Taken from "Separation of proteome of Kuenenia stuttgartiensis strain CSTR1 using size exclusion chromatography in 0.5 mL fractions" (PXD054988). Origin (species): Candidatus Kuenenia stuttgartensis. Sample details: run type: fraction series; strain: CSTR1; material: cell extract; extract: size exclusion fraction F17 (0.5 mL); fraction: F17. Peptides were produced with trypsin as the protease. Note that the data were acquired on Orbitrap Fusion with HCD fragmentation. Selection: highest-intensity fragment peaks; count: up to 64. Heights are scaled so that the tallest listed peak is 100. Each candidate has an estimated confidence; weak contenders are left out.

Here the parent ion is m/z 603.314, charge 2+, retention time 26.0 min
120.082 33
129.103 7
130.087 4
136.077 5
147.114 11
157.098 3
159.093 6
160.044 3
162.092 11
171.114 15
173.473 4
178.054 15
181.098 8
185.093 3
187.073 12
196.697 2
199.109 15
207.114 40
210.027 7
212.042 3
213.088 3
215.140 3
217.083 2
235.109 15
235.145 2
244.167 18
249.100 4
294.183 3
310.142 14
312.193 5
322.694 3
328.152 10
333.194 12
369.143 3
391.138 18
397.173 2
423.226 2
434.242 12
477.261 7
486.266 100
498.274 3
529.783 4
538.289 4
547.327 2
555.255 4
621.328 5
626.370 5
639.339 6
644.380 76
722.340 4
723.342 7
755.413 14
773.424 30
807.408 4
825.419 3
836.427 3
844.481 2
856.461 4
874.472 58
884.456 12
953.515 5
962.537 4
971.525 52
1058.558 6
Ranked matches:
1. FSPTEPLTWK [0.99]
Elemental formula: C58H84N12O16; Theoretical neutral mass: 1204.6128 Da; Intensity explained: 78%
What each peak is: 147.114 [y1]; 333.194 [y2]; 434.242 [y3]; 547.327 [y4]; 644.380 [y5]; 322.694 [y5 2+]; 773.424 [y6]; 874.472 [y7]; 971.525 [y8]; 486.266 [y8 2+]; 1058.558 [y9]; 529.783 [y9 2+]; 235.109 [b2]; 129.103 [y1-H2O]; 130.087 [y1-NH3]; 626.370 [y5-H2O]; 755.413 [y6-H2O]; 856.461 [y7-H2O]; 953.515 [y8-H2O]; 477.261 [y8-H2O 2+]; 207.114 [a2]; 157.098 [int(SP-CO)]; 171.114 [int(PT-CO)]; 181.098 [int(PT-H2O)]; 185.093 [int(SP)]; 199.109 [int(PT)]; 215.140 [int(LT)]; 294.183 [int(PLT-H2O)]; 310.142 [int(PTE-H2O)]; 312.193 [int(PLT)]; 328.152 [int(PTE)]; 498.274 [int(PLTW)]; 538.289 [int(PTEPL)]; 639.339 [int(PTEPLT)]; 120.082 [immonium F]; 159.093 [immonium W]